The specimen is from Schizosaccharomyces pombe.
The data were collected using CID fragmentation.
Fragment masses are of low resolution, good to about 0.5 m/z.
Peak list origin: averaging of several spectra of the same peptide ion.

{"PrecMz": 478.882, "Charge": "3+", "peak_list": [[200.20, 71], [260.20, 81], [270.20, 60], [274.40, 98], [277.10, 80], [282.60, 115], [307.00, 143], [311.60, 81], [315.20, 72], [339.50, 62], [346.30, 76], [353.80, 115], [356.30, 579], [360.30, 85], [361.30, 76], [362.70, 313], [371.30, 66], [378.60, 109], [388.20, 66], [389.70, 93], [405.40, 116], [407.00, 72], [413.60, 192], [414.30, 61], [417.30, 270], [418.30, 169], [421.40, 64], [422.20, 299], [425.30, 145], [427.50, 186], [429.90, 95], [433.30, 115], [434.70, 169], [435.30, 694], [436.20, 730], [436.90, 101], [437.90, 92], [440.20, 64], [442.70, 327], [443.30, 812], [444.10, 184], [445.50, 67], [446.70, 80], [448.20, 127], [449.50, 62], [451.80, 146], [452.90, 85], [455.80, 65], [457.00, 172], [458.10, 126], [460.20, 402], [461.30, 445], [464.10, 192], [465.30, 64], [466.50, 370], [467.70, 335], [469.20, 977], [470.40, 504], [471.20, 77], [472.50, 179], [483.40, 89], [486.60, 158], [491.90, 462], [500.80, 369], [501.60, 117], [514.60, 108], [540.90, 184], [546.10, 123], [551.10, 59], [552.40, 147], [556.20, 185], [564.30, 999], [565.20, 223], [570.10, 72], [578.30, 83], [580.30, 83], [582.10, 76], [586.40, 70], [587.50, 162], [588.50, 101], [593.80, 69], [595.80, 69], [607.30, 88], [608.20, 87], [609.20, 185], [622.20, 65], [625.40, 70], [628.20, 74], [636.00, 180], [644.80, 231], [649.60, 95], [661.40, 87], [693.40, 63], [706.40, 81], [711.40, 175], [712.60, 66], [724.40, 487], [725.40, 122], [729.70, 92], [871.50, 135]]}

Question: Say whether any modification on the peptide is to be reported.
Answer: Yes, list carbamidomethylation on C11.

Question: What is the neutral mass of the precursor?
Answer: 1433.624 Da, obtained as 3 × (m/z − 1.00728).

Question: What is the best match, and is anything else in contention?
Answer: SLHDVGDFEQC(cam)K
Probability correct: 0.99

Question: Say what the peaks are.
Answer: 307.00 (y2) | 356.30 (y5++) | 362.70 (b7++) | 435.30 (y3) | 436.20 (b8++) | 491.90 (y8++) | 500.80 (b9++) | 552.40 (b5) | 564.30 (y4) | 565.20 (y4 iso1) | 644.80 (b11++) | 693.40 (y5-H2O) | 711.40 (y5) | 712.60 (y5 iso1) | 724.40 (b7) | 725.40 (b7 iso1) | 871.50 (b8)

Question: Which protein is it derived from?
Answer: Translation initiation factor eIF2B subunit alpha (gcn3, Q9USP0), residues 93 to 104.